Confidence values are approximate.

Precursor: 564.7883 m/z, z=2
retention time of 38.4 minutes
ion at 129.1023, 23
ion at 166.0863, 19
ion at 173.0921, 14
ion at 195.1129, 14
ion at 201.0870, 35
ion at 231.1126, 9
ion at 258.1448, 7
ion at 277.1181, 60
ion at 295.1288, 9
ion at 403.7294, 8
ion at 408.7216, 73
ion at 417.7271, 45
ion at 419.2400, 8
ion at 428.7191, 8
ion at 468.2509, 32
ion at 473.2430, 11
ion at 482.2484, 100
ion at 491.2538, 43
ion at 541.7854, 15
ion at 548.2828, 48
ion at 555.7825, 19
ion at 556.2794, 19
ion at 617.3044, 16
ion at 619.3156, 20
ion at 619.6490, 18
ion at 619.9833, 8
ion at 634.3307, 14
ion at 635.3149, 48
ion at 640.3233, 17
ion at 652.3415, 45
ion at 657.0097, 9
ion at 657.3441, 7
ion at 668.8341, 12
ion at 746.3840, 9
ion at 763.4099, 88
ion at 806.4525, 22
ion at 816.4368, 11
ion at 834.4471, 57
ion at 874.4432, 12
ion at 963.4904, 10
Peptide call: RVYESKAEF
Confidence in the match: 0.99
Modifications: none | Molecular formula: C51H77N13O16 | Theoretical neutral mass: 1127.5611 Da | Mass error: +0.8 ppm | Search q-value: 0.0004 | Order taken from the database: R1-Y3
Annotation: b(8)(2+) (482.2484), b(6) (763.4099), b(7)-H2O(2+) (408.7216), y(2)-H2O (277.1181), b(7) (834.4471), b(4) (548.2828), b(5) (635.3149), b(7)(2+) (417.7271), int AE (201.0870), a(7) (806.4525), prec-NH3(2+) (556.2794), prec-H2O(2+) (555.7825), y(1) (166.0863), b(5)-H2O (617.3044), int AE-CO (173.0921), b(8)-H2O(2+) (473.2430), b(7)-H2O (816.4368), b(8) (963.4904), y(2) (295.1288), b(6)-NH3 (746.3840), b(3) (419.2400)

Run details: The sample was sourced from Homo sapiens. Sample details: extract: HLA-I bound peptides (immunoprecipitation). A protease was not used on the sample before the peptides were measured. Spectra from Orbitrap Fusion Lumos, fragmentation method HCD.